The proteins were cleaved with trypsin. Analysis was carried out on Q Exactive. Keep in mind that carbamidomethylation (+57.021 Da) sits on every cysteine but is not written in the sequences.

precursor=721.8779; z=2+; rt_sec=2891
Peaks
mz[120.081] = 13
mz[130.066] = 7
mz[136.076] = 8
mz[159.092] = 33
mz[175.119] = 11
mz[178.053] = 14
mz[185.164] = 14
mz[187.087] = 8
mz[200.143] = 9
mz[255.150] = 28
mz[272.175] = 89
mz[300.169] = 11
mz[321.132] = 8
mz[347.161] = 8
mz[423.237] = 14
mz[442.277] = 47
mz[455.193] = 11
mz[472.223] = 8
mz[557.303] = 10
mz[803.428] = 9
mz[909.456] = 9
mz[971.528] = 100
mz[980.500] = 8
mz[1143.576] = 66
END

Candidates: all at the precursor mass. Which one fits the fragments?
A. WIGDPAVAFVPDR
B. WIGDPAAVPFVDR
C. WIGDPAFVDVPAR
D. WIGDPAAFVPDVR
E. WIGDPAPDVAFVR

C. In terms of matched b and y ions, the counts are 6 for A, 6 for B, 8 for C, 6 for D and 6 for E.

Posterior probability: 99%
Annotation:
120.081 imm. F
159.092 imm. W
175.119 y1
272.175 a2
300.169 b2
442.277 y4
472.223 b4
557.303 y5
803.428 y7
971.528 y9
1143.576 y11